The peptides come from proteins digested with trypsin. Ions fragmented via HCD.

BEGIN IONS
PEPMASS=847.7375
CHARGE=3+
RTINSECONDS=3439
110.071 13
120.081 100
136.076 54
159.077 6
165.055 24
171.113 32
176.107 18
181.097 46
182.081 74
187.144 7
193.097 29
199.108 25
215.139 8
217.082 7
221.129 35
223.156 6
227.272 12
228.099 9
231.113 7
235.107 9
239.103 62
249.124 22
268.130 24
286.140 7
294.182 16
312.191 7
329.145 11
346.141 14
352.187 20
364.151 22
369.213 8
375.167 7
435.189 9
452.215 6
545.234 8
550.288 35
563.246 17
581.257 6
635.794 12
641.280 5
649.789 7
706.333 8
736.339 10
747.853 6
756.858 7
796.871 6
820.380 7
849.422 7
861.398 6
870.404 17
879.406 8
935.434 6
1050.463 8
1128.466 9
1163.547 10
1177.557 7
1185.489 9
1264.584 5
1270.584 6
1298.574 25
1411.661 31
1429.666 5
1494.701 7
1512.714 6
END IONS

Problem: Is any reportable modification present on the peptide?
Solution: No modifications to list.

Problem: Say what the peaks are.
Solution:
m/z 182.081: y1 +Y
m/z 239.103: y2 +G
m/z 352.187: y3 +L
m/z 550.288: y5 +PT
m/z 249.124: b2 +FT
m/z 364.151: b3 +D
m/z 435.189: b4 +A
m/z 563.246: b5 +Q
m/z 1128.466: b10
m/z 1185.489: b11 +G
m/z 1298.574: b12 +I
m/z 649.789: b12++
m/z 1411.661: b13 +I
m/z 706.333: b13++
m/z 1512.714: b14 +T
m/z 756.858: b14++
m/z 879.406: b17++ +SGT
m/z 231.113: b2-H2O
m/z 346.141: b3-H2O
m/z 545.234: b5-H2O
m/z 641.280: b12-NH3++
m/z 1494.701: b14-H2O
m/z 747.853: b14-H2O++
m/z 820.380: b16-NH3++
m/z 870.404: b17-H2O++
m/z 221.129: a2
m/z 1270.584: a12
m/z 159.077: internal-GT
m/z 171.113: internal-GI
m/z 181.097: internal-PT-H2O
m/z 187.144: internal-IT-CO
m/z 199.108: internal-PT
m/z 215.139: internal-IT
m/z 217.082: internal-TD
m/z 235.107: internal-FS
m/z 268.130: internal-SPT-H2O
m/z 286.140: internal-SPT
m/z 294.182: internal-PTL-H2O
m/z 312.191: internal-PTL
m/z 369.213: internal-PTLG
m/z 110.071: H immonium
m/z 120.081: F immonium
m/z 136.076: Y immonium

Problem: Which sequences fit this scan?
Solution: FTDAQGNQHEGIITSGTFSPTLGY
Match confidence: 0.99

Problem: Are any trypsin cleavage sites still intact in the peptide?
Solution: It has none.